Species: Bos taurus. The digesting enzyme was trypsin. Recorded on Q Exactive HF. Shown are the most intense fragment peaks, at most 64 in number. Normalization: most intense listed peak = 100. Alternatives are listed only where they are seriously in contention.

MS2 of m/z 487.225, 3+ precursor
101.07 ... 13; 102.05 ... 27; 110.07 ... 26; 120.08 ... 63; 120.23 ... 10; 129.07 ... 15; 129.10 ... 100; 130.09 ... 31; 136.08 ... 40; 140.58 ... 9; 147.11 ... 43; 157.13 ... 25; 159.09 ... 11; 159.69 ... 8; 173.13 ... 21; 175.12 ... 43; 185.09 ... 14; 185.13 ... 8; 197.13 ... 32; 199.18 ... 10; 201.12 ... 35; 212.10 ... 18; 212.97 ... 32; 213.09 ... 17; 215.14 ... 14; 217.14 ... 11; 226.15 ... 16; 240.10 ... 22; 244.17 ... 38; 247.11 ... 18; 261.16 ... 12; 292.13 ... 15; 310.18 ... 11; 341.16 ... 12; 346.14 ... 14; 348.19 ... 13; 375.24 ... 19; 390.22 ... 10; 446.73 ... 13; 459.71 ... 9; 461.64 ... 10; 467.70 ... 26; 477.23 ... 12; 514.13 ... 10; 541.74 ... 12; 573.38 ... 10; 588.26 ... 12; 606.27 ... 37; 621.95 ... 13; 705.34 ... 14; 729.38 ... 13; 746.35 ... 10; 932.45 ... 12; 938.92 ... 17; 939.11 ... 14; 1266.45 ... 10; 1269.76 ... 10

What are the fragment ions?
ion	m/z
y1 +K	147.11
y2 +N	261.16
y3 +S	348.19
y4 +E	477.23
y5 +E	606.27
y6 +V	705.34
b2 +QY	292.13
y1-H2O	129.10
y1-NH3	130.09
y5-H2O	588.26
b3-NH3	346.14
a1	101.07
Imm-E	102.05
Imm-F	120.08
Imm-Y	136.08

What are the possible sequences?
QYAGFSTVEESNK
Probability correct: 0.90

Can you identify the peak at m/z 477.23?
The signal at m/z 477.23 is annotated y4: the last 4 residues (ESNK), charge 1+.

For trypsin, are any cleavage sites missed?
No, none.

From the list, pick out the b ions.
b2.

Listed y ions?
y1, y2, y3, y4, y5 and y6.